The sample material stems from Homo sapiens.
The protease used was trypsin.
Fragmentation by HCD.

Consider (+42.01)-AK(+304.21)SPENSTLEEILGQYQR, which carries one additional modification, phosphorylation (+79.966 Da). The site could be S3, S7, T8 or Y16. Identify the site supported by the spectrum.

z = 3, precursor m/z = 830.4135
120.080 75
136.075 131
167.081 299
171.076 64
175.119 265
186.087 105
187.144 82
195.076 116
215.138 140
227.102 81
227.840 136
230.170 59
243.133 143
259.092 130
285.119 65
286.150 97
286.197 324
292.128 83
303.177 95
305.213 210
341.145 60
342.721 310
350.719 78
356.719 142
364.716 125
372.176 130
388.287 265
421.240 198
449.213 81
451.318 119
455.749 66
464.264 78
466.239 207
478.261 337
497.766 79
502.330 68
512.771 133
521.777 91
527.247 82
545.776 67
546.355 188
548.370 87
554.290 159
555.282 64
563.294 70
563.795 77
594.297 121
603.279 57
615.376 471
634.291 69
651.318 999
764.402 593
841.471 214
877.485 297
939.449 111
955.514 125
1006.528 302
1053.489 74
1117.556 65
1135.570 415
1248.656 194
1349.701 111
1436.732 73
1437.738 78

The observation of b_6++ at 527.247, b_6 at 1053.489 and y_12 at 1436.732 is consistent with S3 and inconsistent with S7. A modification at S3 accounts for b_6++ at 527.247, b_6 at 1053.489 and y_11 at 1349.701, whereas one at T8 does not. A modification at S3 accounts for y_5 at 651.318, y_6 at 764.402 and y_9 at 1135.570, whereas one at Y16 does not. It sits on S3: (+42.01)-AK(+304.21)S(+79.97)PENSTLEEILGQYQR.

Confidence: 99%
Peak identities: {"y_5": 651.318, "y_6": 764.402, "b_3-H3PO4": 615.376, "y_9": 1135.570, "b_6-H3PO4++": 478.261, "y_8": 1006.528, "y_7": 877.485, "y_1": 175.119, "b_5-H3PO4": 841.471, "intact tag": 305.213, "y_3": 466.239, "b_5-H3PO4++": 421.240, "y_10": 1248.656, "b_2": 546.355, "int. LE": 243.133, "b_4-H3PO4++": 356.719, "int. TL": 215.138, "Y immonium": 136.075, "int. EE": 259.092, "int. LEE": 372.176, "b_6-H3PO4": 955.514, "y_4": 594.297, "b_5": 939.449, "y_11": 1349.701, "int. GQ": 186.087, "y_2-NH3": 286.150, "y_2": 303.177, "b_7-H3PO4++": 521.777, "int. QY": 292.128, "int. TL-CO": 187.144, "b_6++": 527.247, "int. PE": 227.102, "y_3-NH3": 449.213, "y_12 M+1": 1437.738, "b_6": 1053.489, "y_12": 1436.732, "y_5-NH3": 634.291, "y_9-H2O": 1117.556, "int. PEN": 341.145}